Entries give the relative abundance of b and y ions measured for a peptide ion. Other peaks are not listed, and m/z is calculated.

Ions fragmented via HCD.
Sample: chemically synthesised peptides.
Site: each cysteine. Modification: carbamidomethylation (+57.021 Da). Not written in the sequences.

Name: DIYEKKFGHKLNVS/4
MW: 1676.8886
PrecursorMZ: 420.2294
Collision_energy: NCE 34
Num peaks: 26
106.05 999 y1
205.12 91 y2
229.12 224 b2
349.20 12 y6(2+)
377.71 15 y7(2+)
386.56 15 y10(3+)
392.18 23 b3
416.22 47 b10(3+)
432.25 30 y4
451.25 53 y8(2+)
453.92 18 b11(3+)
483.93 208 y12(3+)
491.93 10 b12(3+)
515.30 60 y9(2+)
521.63 13 y13(3+)
524.96 16 b13(3+)
560.34 39 y5
579.34 89 y10(2+)
623.83 239 b10(2+)
643.86 64 y11(2+)
680.37 42 b11(2+)
697.40 62 y6
725.40 23 y12(2+)
737.40 43 b12(2+)
754.42 23 y7
901.49 21 y8

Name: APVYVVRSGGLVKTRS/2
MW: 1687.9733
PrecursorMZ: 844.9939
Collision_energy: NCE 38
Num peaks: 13
169.10 999 b2
268.17 930 b3
363.20 194 y3
431.23 468 b4
491.29 129 y4
530.30 291 b5
629.37 146 b6
711.41 147 y13(2+)
792.47 510 b15(2+)
817.49 425 y8
904.52 568 y9
1099.63 448 b11
1198.69 268 b12

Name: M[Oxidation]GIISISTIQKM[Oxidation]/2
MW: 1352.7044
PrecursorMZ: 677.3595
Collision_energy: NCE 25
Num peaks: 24
166.05 71 y1
205.06 169 b2
294.15 200 y2
318.15 999 b3
422.21 154 y3
431.23 240 b4
518.26 78 b5
518.79 13 y9(2+)
535.29 70 y4
575.33 14 y10(2+)
594.84 4 b11(2+)
631.35 61 b6
636.34 111 y5
718.38 28 b7
723.37 405 y6
819.43 18 b8
836.45 180 y7
923.49 624 y8
932.51 24 b9
1036.57 741 y9
1060.57 50 b10
1149.65 31 y10
1188.67 24 b11
1206.68 20 y11

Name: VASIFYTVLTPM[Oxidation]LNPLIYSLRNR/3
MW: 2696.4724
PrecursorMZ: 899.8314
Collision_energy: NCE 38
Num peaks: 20
171.11 727 b2
175.12 475 y1
258.14 999 b3
289.16 180 y2
371.23 111 b4
461.27 68 y7(2+)
566.34 246 y9(2+)
623.36 142 y10(2+)
645.38 98 y5
679.90 118 y11(2+)
801.94 453 y13(2+)
808.44 207 y6
852.47 219 y14(2+)
909.01 325 y15(2+)
958.54 127 y16(2+)
1009.07 215 y17(2+)
1090.60 247 y18(2+)
1131.66 350 y9
1164.13 138 y19(2+)
1245.71 79 y10

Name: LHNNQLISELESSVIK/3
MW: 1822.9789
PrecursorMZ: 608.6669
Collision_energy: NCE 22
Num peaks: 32
147.11 105 y1
260.20 68 y2
304.15 107 b5(2+)
359.27 23 y3
360.69 422 b6(2+)
388.23 75 y7(2+)
417.24 328 b7(2+)
446.30 70 y4
452.75 30 y8(2+)
460.75 121 b8(2+)
496.27 220 y9(2+)
525.27 195 b9(2+)
533.33 208 y5
552.81 103 y10(2+)
581.81 75 b10(2+)
607.29 266 b5
646.34 87 b11(2+)
662.37 547 y6
689.85 33 b12(2+)
720.38 641 b6
733.37 20 b13(2+)
775.46 397 y7
782.90 17 b14(2+)
787.43 14 y14(2+)
833.46 279 b7
839.44 25 b15(2+)
855.95 111 y15(2+)
904.50 183 y8
920.49 44 b8
991.53 999 y9
1049.54 154 b9
1104.61 165 y10

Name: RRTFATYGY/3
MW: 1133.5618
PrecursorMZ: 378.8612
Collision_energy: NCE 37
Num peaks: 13
157.11 64 b2(2+)
182.08 999 y1
207.63 111 b3(2+)
239.10 176 y2
281.17 137 b4(2+)
313.21 21 b2
316.68 215 b5(2+)
367.21 384 b6(2+)
448.74 101 b7(2+)
477.25 49 b8(2+)
561.33 52 b4
632.36 84 b5
733.41 73 b6

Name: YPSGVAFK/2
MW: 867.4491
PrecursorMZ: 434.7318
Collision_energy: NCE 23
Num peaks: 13
147.11 36 y1
261.12 133 b2
294.18 17 y2
304.67 13 y6(2+)
348.16 21 b3
353.20 999 y7(2+)
365.22 21 y3
504.25 9 b5
521.31 54 y5
575.28 12 b6
608.34 396 y6
705.39 424 y7
722.35 18 b7

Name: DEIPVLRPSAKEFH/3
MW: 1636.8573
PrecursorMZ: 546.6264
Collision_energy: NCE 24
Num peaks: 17
156.08 27 y1
245.08 316 b2
303.15 12 y2
358.16 63 b3
408.21 1 y7(2+)
412.24 1 b7(2+)
432.19 2 y3
455.21 2 b4
486.26 6 y8(2+)
542.80 14 y9(2+)
592.33 18 y10(2+)
640.86 999 y11(2+)
667.37 1 b6
668.37 2 b12(2+)
697.40 80 y12(2+)
761.92 1 y13(2+)
815.40 3 y7

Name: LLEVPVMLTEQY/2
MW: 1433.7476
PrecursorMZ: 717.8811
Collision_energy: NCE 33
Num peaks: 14
182.08 470 y1
227.18 906 b2
310.14 350 y2
356.22 999 b3
439.18 66 y3
455.29 243 b4
540.23 104 y4
552.34 99 b5
651.41 90 b6
653.31 195 y5
782.45 225 b7
784.35 32 y6
895.53 83 b8
980.48 150 y8

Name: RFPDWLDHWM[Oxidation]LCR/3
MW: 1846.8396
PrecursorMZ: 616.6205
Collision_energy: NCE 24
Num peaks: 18
175.12 74 y1
448.23 177 y3
459.71 724 y6(2+)
516.26 633 b4
534.26 585 b8(2+)
627.30 341 b9(2+)
666.80 999 y9(2+)
700.81 171 b10(2+)
702.34 199 b5
757.36 65 b11(2+)
772.84 184 y11(2+)
781.35 561 y5
815.42 100 b6
846.38 87 y12(2+)
918.41 83 y6
930.45 516 b7
1033.43 176 y7
1067.51 98 b8

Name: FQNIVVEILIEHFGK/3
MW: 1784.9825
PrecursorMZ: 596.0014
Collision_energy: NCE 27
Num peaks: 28
147.11 18 y1
204.13 53 y2
276.13 483 b2
351.20 107 y3
365.70 45 y6(2+)
390.18 125 b3
422.24 97 y7(2+)
478.78 66 y8(2+)
488.26 95 y4
503.26 86 b4
543.30 56 y9(2+)
592.84 164 y10(2+)
602.33 110 b5
617.30 221 y5
642.37 371 y11(2+)
698.91 197 y12(2+)
701.40 47 b6
730.39 417 y6
755.94 999 y13(2+)
819.96 166 y14(2+)
830.44 173 b7
843.47 370 y7
943.52 91 b8
956.56 156 y8
1056.61 16 b9
1085.60 196 y9
1184.67 186 y10
1283.74 117 y11